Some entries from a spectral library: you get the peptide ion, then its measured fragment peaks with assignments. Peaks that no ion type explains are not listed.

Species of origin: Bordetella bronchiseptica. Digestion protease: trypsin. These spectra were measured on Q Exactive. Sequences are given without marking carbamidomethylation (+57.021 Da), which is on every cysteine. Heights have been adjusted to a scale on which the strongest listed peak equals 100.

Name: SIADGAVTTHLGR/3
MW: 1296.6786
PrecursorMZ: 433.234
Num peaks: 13
110.07 26 imm H
158.09 9 y1-NH3
173.13 100 a2
175.12 24 y1
183.11 5 b2-H2O
201.12 10 b2
215.11 6 y2-NH3
232.14 6 y2
244.09 20 internal ADG
482.28 7 y4
583.33 5 y5
684.38 22 y6
783.44 7 y7
How sure: confident

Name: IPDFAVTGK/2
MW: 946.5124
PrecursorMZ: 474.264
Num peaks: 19
120.08 91 imm F
129.10 77 y1-H2O
130.09 27 y1-NH3
147.11 45 y1
183.15 22 a2
186.12 16 y2-H2O
187.11 16 y2-NH3
204.13 45 y2
211.14 18 b2
305.18 100 y3
318.18 27 internal FAV
334.14 29 internal DFA
360.16 41 internal PDF
404.25 32 y4
417.72 50 y8++
431.19 53 internal PDFA
622.36 79 y6
737.38 98 y7
834.43 33 y8
How sure: confident

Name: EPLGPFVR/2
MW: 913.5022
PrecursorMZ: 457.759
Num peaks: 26
102.06 6 a1
112.09 3 imm R-NH3
120.08 16 imm F
127.09 10 internal GP-CO
143.12 7 internal LG-CO
155.08 13 internal GP
158.09 9 y1-NH3
171.11 11 internal LG
175.12 49 y1
199.11 9 a2
209.09 53 b2-H2O
217.13 14 internal PF-CO
245.13 7 internal PF
257.16 8 y2-NH3
259.66 16 y4++
274.19 17 y2
302.15 11 internal GPF
322.18 6 b3-H2O
379.20 9 b4-H2O
393.24 3 y7++
421.26 22 y3
501.28 6 y4-NH3
518.31 47 y4
558.31 9 y5-NH3
575.33 100 y5
688.41 54 y6
How sure: confident

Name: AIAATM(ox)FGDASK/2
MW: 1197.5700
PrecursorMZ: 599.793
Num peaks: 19
120.08 38 imm F
129.10 55 y1-H2O
130.09 28 y1-NH3
147.11 47 y1
157.13 100 a2
185.13 59 b2
234.14 7 y2
256.17 20 b3
305.18 12 y3
327.20 6 b4
477.23 10 y5
624.30 20 y6
707.33 6 y7-CH4SO
771.34 7 y7
808.39 10 y8-CH4SO
872.38 10 y8
943.43 8 y9
950.46 15 y10-CH4SO
1014.46 14 y10
How sure: confident

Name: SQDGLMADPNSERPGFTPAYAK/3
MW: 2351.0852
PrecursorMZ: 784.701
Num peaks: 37
101.07 18 imm Q
104.05 41 imm M
120.08 21 imm F
129.10 70 y1-H2O
130.09 55 y1-NH3
136.08 69 imm Y
141.10 12 internal PA-CO
143.12 15 internal GL-CO
147.11 68 y1
155.08 14 internal PG
169.10 20 internal PA
171.11 13 internal GL
198.09 13 b2-H2O
199.07 14 b2-NH3
201.12 12 y2-NH3
212.10 15 internal PN
216.10 100 b2
218.15 54 y2
270.14 11 internal TPA
286.14 47 internal DGL
314.10 15 b3-NH3
331.12 24 b3
332.16 16 internal PAY
370.13 12 b4-H2O
371.12 24 b4-NH3
381.21 31 y3
388.14 17 b4
473.23 28 a5
483.22 15 b5-H2O
501.23 13 b5
549.30 37 y5
650.35 11 y6
767.89 66 y14++
860.92 14 y16++
926.44 24 y17++
1069.01 11 y20++
1534.75 16 y14
How sure: confident

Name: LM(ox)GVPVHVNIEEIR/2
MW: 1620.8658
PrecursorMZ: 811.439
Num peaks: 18
110.07 44 imm H
158.09 10 y1-NH3
175.12 46 y1
197.13 21 b2-CH4SO
254.15 22 b3-CH4SO
261.13 46 b2
288.20 27 y2
304.13 10 internal M(ox)GV
318.15 50 b3
334.19 13 internal PVH
433.25 6 internal VPVH
505.27 11 y8++
603.33 14 y10++
773.42 18 y6
779.43 10 prec-CH4SO++
872.49 23 y7
1009.54 27 y8
1205.66 100 y10
How sure: confident